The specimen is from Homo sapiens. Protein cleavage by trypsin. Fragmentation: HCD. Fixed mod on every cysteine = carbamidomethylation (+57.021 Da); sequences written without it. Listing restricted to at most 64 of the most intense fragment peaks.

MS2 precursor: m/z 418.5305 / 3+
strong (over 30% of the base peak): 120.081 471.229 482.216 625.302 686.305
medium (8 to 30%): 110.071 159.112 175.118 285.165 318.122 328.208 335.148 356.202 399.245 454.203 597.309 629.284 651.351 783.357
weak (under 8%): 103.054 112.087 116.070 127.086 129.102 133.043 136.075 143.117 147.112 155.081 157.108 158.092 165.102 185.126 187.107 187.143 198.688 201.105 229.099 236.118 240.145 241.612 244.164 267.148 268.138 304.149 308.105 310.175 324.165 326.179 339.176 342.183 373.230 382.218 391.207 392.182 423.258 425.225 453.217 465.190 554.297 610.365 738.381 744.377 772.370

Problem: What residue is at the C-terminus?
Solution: Residue: arginine (R).

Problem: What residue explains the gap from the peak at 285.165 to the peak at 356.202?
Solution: The gap equals 71.037 and corresponds to alanine (A), which has a residue mass of 71.037.

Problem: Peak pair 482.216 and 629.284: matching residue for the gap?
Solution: The difference is 147.068, which corresponds to phenylalanine (F), residue mass 147.068.

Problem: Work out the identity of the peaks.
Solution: 175.118 (y1), 335.148 (y2), 482.216 (y3), 241.612 (y3^2), 629.284 (y4), 686.305 (y5), 783.357 (y6), 392.182 (y6^2), 285.165 (b2), 356.202 (b3), 471.229 (b4), 236.118 (b4^2), 625.302 (b6), 772.370 (b7), 157.108 (y1-H2O), 158.092 (y1-NH3), 318.122 (y2-NH3), 465.190 (y3-NH3), 268.138 (b2-NH3), 339.176 (b3-NH3), 453.217 (b4-H2O), 454.203 (b4-NH3), 304.149 (b6-H2O^2), 328.208 (a3), 597.309 (a6), 744.377 (a7), 127.086 (internal PG-CO), 155.081 (internal PG), 308.105 (internal FC), 112.087 (R-NH3 immonium), 120.081 (F immonium), 133.043 (C(cam) immonium)

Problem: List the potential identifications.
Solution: RQADPGFFCR (confidence 99%)

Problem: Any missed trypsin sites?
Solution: Uncut after R1; total 1.

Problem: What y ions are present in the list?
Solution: y1, y2, y3, y4, y5 and y6.